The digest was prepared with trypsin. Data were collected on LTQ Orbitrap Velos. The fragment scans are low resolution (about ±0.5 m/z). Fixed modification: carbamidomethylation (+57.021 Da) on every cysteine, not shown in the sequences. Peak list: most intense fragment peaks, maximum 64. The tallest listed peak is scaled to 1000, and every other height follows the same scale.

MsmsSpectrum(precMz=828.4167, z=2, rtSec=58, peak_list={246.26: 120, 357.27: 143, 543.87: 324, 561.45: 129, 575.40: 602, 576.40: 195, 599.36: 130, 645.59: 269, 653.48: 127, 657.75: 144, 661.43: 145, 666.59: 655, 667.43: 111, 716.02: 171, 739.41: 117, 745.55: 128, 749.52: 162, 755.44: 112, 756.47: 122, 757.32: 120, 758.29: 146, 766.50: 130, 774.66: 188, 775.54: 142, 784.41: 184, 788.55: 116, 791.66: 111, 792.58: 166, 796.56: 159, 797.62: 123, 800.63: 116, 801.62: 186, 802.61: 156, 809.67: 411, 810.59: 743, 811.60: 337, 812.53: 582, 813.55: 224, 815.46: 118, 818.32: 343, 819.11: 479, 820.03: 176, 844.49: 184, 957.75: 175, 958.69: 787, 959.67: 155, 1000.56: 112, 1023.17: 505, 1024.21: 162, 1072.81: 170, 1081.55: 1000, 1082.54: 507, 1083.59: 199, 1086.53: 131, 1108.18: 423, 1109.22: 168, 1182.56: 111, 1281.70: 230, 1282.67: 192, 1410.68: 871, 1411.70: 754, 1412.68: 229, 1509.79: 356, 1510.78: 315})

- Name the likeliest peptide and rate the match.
  (pyro)-QNVPSFRPGDTVEVK
Match probability: 0.99

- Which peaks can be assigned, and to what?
  * 1081.55 = b10
* 1410.68 = b13
* 1411.70 = b13 iso1
* 666.59 = y12(2+)
* 575.40 = y5
* 812.53 = b7
* 1082.54 = b10 iso1
* 819.11 = p-H2O(2+)
* 1509.79 = b14
* 1510.78 = b14 iso1
* 1281.70 = b12
* 813.55 = b7 iso1
* 576.40 = y5 iso1
* 1282.67 = b12 iso1
* 844.49 = y8
* 784.41 = a7
* 716.02 = y13(2+)
* 357.27 = y3-H2O
* 246.26 = y2
* 1000.56 = y9
* 755.44 = b14(2+)
* 1182.56 = b11

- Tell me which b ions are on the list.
  b7, b10, b11, b12, b13 and b14.

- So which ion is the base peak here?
  The ion observed at m/z 1081.55 is b10. It represents the first 10 residues (QNVPSFRPGD), charge 1+.

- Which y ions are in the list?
  y2, y5, y8, y9, y12 and y13.